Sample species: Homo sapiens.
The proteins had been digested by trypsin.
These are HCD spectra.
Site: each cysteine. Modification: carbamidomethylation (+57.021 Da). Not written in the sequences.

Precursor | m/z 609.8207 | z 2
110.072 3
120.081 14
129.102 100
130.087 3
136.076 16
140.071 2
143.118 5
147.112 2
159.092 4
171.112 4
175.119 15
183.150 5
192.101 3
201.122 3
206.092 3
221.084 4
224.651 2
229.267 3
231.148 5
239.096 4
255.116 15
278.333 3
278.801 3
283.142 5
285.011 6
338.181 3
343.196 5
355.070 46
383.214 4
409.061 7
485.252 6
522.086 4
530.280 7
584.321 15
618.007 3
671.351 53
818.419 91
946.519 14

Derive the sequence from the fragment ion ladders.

Since the precursor at m/z 609.8207 has charge 2+, its neutral mass is 1217.627 Da.

y series read C-terminus first; origin at water plus a proton (19.018):
y1 175.119: +156.101 = R
y2 338.181: +163.062 = Y
y3 485.252: +147.071 = F
y4 584.321: +99.069 = V
y5 671.351: +87.030 = S
y6 818.419: +147.068 = F
Mass difference, last y ion to MH+: 400.22 = a stretch that the mass alone does not identify

Result: {400.22}FSVFYR, incomplete where a mass is shown.

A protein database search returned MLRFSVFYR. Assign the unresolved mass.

MLR weighs 400.226, for the gap of 400.22.
Total: 1217.638 Da calculated, 1217.627 Da from the precursor.

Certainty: high
Ions assigned: y1 at 175.119 | y2 at 338.181 | y3 at 485.252 | y4 at 584.321 | y5 at 671.351 | y6 at 818.419 | F immonium at 120.081 | Y immonium at 136.076